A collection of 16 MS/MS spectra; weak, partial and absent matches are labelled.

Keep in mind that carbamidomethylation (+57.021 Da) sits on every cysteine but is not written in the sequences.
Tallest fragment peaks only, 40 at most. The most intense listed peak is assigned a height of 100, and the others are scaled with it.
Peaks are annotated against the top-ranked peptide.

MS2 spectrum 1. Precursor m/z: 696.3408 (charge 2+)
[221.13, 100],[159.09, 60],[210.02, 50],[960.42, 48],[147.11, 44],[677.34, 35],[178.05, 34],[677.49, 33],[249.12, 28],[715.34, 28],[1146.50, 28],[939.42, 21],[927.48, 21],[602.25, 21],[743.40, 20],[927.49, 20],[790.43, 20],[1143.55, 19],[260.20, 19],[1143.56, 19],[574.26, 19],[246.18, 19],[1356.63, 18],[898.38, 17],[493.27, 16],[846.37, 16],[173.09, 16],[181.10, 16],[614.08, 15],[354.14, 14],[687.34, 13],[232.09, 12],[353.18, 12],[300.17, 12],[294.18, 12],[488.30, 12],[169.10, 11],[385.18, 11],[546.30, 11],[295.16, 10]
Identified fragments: 147.11 y_1 +K, 246.18 y_2 +V, 546.30 y_4 +NW, 677.34 y_5 +M, 790.43 y_6 +I, 927.49 y_7 +H, 1143.56 y_9 +TD, 249.12 b_2 +TF, 602.25 b_5 +TDH, 715.34 b_6 +I, 846.37 b_7 +M, 960.42 b_8 +N, 1146.50 b_9 +W, 221.13 a_2, 574.26 a_5, 687.34 a_6, 354.14 internal TDH, 159.09 immonium W
Best match: TFTDHIMNWVK
P(correct): 99%
Calculated monoisotopic mass: 1390.6704 Da; Cleavages seen: 8 of 10

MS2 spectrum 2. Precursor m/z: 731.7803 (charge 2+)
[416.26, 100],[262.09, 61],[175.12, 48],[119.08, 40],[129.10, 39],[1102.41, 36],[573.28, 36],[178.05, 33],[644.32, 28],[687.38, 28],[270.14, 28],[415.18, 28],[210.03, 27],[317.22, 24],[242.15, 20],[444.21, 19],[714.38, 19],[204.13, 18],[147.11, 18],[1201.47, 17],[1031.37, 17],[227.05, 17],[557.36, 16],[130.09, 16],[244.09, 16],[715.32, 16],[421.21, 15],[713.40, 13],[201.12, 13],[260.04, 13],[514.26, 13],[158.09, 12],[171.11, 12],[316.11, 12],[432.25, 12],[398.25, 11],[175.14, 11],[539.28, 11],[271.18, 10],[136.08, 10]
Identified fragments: 147.11 y_1 +K, 1031.37 y_9, 1102.41 y_10 +A, 1201.47 y_11 +V, 262.09 b_2 +TC, 129.10 y_1-H2O, 130.09 y_1-NH3
Best match: TCVADESAANCDK + a sodium ion in place of a proton (+21.982 Da) (site open)
P(correct): 40%

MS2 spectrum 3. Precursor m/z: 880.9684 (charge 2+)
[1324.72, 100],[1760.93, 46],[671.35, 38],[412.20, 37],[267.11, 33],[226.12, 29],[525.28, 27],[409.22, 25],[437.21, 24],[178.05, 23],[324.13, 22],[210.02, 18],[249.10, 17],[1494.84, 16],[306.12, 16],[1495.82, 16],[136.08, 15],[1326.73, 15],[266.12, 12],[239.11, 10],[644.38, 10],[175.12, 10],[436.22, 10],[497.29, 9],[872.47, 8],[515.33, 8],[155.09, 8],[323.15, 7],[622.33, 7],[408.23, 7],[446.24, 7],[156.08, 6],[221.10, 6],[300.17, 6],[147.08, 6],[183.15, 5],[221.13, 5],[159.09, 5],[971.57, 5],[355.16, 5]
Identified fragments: 175.12 y_1 +R, 515.33 y_4 +NLL, 644.38 y_5 +E, 1324.72 y_11, 267.11 b_2 +HQ(+0.98), 324.13 b_3 +G, 437.21 b_4 +L, 249.10 b_2-H2O, 306.12 b_3-H2O, 239.11 a_2, 409.22 a_4, 226.12 internal PQ, 355.16 internal PQE
Best match: HQ(+0.98)GLPQEVLNENLLR
P(correct): 85%
Calculated monoisotopic mass: 1759.9217 Da; Cleavages seen: 6 of 14

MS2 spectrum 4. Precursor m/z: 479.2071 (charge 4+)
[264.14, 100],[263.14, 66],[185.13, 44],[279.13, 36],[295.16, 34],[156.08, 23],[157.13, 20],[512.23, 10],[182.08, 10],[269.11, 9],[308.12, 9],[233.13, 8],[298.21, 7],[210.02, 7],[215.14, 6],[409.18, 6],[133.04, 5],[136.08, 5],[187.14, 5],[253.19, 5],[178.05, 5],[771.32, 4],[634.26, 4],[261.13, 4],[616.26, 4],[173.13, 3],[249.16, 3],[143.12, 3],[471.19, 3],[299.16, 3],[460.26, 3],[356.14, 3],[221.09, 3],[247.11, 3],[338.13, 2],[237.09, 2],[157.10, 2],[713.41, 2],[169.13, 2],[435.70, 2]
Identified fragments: 156.08 y_1 +H, 471.19 y_3 +WE, 634.26 y_4 +Y, 771.32 y_5 +H, 435.70 y_6(2+) +V, 269.11 b_2 +MH, 356.14 b_3 +S, 512.23 b_5 +VG, 338.13 b_3-H2O, 133.04 immonium C(cam), 136.08 immonium Y
Best match: MHSVGICGSDVHYWEH
P(correct): 90%
Calculated monoisotopic mass: 1912.7985 Da; Cleavages seen: 8 of 15

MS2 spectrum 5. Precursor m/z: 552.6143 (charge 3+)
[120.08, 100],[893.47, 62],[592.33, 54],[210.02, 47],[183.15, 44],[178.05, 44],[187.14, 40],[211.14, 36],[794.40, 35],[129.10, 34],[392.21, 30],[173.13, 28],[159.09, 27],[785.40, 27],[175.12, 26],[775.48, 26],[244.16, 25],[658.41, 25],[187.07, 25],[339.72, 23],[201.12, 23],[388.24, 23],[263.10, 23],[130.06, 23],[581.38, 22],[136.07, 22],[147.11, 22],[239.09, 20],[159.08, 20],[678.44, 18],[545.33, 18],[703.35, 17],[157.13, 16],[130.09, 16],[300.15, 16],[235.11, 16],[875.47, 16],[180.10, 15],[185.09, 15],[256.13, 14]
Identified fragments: 147.11 y_1 +K, 392.21 y_4 +SSA, 592.33 y_6 +TV, 263.10 b_2 +FD, 129.10 y_1-H2O, 130.09 y_1-NH3, 201.12 y_2-NH3, 875.47 y_9-H2O, 235.11 a_2, 120.08 immonium F, 159.09 immonium W
Best match: FDVWGTGTTVTVSSAK
P(correct): 80%

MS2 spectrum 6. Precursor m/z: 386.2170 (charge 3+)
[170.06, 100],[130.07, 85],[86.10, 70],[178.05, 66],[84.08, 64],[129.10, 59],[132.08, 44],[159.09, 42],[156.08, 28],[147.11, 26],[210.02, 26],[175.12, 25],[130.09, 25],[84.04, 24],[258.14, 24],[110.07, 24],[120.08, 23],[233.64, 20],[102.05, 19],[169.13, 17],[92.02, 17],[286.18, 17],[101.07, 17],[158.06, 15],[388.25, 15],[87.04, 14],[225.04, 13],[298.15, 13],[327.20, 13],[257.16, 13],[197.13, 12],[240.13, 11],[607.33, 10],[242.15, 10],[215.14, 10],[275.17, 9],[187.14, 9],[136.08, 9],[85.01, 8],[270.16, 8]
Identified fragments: 147.11 y_1 +K, 275.17 y_2 +Q, 388.25 y_3 +L, 129.10 y_1-H2O, 130.09 y_1-NH3, 257.16 y_2-H2O, 258.14 y_2-NH3, 298.15 b_2-NH3, 84.04 immonium E-H2O, 84.08 immonium K-NH3, 86.10 immonium L/I, 101.07 immonium Q, 102.05 immonium E, 159.09 immonium W
Best match: WKPVEELQK
P(correct): 80%

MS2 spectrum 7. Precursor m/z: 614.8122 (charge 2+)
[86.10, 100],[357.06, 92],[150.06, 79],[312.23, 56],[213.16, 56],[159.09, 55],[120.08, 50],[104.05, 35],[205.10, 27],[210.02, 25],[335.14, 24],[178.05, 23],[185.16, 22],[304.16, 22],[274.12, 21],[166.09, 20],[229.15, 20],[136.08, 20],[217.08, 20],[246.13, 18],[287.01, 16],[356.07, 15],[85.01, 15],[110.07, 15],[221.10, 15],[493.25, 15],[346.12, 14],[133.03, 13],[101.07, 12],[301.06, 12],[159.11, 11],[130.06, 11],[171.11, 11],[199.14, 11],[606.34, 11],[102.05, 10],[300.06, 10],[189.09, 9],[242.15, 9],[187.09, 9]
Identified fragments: 150.06 y_1 +M, 221.10 y_2 +A, 493.25 b_5, 606.34 b_6 +L, 242.15 internal LGA, 86.10 immonium L/I, 101.07 immonium Q, 104.05 immonium M, 110.07 immonium H
Best match: GGHLQLTMLGAM
P(correct): 65%

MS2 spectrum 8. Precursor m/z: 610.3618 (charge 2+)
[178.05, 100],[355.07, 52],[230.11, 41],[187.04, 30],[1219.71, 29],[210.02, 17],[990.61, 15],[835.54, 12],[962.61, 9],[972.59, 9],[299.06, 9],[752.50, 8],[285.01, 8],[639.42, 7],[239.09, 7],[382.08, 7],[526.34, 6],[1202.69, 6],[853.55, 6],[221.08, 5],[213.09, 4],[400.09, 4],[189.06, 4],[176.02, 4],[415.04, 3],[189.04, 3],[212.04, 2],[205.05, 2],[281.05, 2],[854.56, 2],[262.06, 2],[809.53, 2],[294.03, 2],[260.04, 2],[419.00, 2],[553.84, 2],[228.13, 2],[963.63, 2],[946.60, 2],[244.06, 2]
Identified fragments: none made
Best match: unknown

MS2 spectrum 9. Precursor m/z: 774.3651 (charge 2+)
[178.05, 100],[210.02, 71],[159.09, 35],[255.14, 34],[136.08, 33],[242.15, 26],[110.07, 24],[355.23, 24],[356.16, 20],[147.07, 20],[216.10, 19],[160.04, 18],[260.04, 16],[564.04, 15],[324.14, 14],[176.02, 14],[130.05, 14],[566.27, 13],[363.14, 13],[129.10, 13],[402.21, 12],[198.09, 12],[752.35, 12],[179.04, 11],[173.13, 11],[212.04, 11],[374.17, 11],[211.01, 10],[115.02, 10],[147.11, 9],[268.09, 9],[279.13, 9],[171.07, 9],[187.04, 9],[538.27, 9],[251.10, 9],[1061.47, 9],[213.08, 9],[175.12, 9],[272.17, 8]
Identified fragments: 147.07 y_1 +Q, 1061.47 y_8, 374.17 b_4, 130.05 y_1-NH3, 356.16 b_4-H2O, 110.07 immonium H, 136.08 immonium Y, 159.09 immonium W
Best match: ASQSISNNLHWYQ
P(correct): 65%

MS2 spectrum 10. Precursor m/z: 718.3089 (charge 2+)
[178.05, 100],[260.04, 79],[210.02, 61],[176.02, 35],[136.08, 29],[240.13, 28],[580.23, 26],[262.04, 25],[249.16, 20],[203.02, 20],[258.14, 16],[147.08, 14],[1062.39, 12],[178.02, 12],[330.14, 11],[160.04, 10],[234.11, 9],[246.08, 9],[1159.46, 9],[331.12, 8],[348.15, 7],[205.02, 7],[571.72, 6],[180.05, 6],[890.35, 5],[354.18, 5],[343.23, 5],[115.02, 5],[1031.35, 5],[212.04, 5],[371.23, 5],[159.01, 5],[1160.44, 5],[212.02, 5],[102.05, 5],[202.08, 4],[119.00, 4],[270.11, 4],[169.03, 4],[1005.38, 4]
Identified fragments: 890.35 y_8, 1005.38 y_9 +D, 1062.39 y_10 +G, 1159.46 y_11 +P, 580.23 y_11(2+), 571.72 y_11-NH3(2+), 249.16 a_2, 136.08 immonium Y
Best match: IYPGDGDTNYNGK + a sodium ion in place of a proton (+21.982 Da) (site open)
P(correct): 40%

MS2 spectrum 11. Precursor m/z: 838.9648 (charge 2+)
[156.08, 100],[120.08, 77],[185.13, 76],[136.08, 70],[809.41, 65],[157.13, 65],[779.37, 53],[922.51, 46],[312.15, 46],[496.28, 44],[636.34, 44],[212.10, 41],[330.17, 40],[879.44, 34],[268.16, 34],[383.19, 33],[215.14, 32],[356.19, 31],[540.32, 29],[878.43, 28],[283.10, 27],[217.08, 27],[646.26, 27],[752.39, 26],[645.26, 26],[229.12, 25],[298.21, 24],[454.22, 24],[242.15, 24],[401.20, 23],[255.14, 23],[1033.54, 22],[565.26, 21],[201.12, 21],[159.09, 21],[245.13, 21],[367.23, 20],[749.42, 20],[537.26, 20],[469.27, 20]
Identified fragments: 156.08 y_1 +H, 255.14 y_2 +V, 356.19 y_3 +T, 469.27 y_4 +L, 540.32 y_5 +A, 752.39 y_7 +PD, 809.41 y_8 +G, 185.13 b_2 +AL, 298.21 b_3 +L, 496.28 b_5-H2O, 157.13 a_2, 268.16 internal LGP, 312.15 internal LDT-H2O, 330.17 internal LDT, 383.19 internal LGPD, 401.20 internal DALT
Best match: ALLDTLQLGPDALTVH
P(correct): 99%
Calculated monoisotopic mass: 1675.9145 Da; Cleavages seen: 9 of 15

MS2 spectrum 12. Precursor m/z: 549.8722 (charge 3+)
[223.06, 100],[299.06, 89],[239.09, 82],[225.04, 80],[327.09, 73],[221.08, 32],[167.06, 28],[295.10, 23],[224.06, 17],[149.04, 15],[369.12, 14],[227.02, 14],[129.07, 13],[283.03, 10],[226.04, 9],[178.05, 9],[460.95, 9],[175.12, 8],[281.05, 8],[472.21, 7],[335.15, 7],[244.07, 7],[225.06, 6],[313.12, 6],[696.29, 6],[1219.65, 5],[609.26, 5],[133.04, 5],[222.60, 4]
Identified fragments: 175.12 y_1 +R, 335.15 y_2 +C, 472.21 y_3 +H, 609.26 y_4 +H, 696.29 y_5 +S, 133.04 immonium C(cam)
Best match: QCNQCTCSHHCR
P(correct): 90%
Calculated monoisotopic mass: 1646.5919 Da; Cleavages seen: 5 of 11

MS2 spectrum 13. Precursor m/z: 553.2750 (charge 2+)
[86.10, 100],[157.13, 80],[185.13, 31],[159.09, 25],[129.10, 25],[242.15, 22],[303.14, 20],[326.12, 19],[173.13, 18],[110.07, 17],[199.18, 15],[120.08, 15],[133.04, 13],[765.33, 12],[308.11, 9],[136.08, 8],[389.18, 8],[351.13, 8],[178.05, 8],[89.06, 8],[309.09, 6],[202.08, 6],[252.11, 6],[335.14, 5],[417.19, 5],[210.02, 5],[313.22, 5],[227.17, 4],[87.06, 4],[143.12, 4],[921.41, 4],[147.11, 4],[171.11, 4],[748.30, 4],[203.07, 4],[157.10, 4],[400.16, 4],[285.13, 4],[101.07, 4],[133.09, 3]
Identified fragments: 303.14 y_2 +HF, 417.19 y_3 +N, 765.33 y_6 +SNF, 921.41 y_8 +GV, 185.13 b_2 +AL, 242.15 b_3 +G, 285.13 y_2-H2O, 400.16 y_3-NH3, 748.30 y_6-NH3, 157.13 a_2, 129.10 internal GV-CO, 143.12 internal LG-CO, 157.10 internal GV, 171.11 internal LG, 202.08 internal SN, 252.11 internal NH, 86.10 immonium L/I, 87.06 immonium N, 110.07 immonium H, 120.08 immonium F
Best match: ALGVSNFNHF
P(correct): 99%
Calculated monoisotopic mass: 1104.5352 Da; Cleavages seen: 5 of 9

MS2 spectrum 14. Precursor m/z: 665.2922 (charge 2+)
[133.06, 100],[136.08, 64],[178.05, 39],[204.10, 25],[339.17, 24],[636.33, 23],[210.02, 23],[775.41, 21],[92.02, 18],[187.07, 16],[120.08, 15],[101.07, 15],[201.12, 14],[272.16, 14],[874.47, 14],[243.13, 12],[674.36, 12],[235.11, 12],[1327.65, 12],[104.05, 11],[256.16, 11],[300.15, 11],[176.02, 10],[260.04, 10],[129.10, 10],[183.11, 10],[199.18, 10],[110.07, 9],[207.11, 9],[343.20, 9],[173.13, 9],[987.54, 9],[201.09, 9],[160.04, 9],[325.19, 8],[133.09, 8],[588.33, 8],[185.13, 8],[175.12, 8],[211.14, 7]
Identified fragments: 133.06 y_1 +N, 204.10 y_2 +A, 256.16 b_3 +AAL, 187.07 y_2-NH3, 101.07 immonium Q, 104.05 immonium M, 120.08 immonium F, 136.08 immonium Y
Best match: AALEFQDGMYAN
P(correct): 60%

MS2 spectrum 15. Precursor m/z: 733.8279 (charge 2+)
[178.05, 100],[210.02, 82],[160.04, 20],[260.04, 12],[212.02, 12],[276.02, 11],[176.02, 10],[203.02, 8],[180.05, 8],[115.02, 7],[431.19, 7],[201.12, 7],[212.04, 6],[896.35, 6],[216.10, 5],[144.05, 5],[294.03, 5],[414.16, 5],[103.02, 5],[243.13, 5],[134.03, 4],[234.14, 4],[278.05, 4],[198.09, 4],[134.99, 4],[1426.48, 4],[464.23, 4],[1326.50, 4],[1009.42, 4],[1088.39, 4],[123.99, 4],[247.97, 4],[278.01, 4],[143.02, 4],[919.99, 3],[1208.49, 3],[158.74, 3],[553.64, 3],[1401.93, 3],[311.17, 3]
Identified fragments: 234.14 y_2 +SK, 464.23 y_4 +TE, 896.35 y_8, 1009.42 y_9 +L, 216.10 b_3 +GAS, 198.09 b_3-H2O, 311.17 b_4-H2O
Best match: GASLELSDDDTESK
P(correct): 90%
Calculated monoisotopic mass: 1465.6420 Da; Cleavages seen: 5 of 13

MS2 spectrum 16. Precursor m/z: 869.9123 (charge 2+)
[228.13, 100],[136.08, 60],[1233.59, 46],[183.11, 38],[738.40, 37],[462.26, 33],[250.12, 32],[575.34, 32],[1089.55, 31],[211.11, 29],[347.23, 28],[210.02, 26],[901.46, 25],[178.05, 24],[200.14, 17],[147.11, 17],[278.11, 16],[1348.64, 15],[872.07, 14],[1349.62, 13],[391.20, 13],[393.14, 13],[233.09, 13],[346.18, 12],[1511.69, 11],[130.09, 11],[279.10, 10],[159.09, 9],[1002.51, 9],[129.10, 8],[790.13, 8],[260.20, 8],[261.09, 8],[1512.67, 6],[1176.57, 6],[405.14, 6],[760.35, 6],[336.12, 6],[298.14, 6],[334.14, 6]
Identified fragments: 147.11 y_1 +K, 260.20 y_2 +L, 347.23 y_3 +S, 462.26 y_4 +D, 575.34 y_5 +L, 738.40 y_6 +Y, 901.46 y_7 +Y, 1002.51 y_8 +T, 1089.55 y_9 +S, 1176.57 y_10 +S, 1233.59 y_11 +G, 1348.64 y_12 +D, 1511.69 y_13 +Y, 228.13 b_2 +IN, 391.20 b_3 +Y, 129.10 y_1-H2O, 130.09 y_1-NH3, 211.11 b_2-NH3, 200.14 a_2, 250.12 internal NY-CO, 278.11 internal NY, 279.10 internal YD, 336.12 internal YDG, 393.14 internal NYD, 136.08 immonium Y
Best match: INYDGSSTYYLDSLK
P(correct): 99%
Calculated monoisotopic mass: 1737.8097 Da; Cleavages seen: 13 of 14

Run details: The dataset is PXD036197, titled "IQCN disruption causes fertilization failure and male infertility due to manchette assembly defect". Sample source (organism): Mus musculus. The study examines how loss of the IQ-motif protein IQCN causes sperm head defects and fertilization failure. Calmodulin was immunoprecipitated from testes of wild-type and Iqcn knockout mice (two per group) and co-precipitated proteins were quantified label-free by LC-MS to find calmodulin-binding proteins altered by IQCN loss. enzyme=trypsin. Spectrometer: Q Exactive HF. Fragment peaks have been charge-reduced to 1+ wherever their charge could be determined.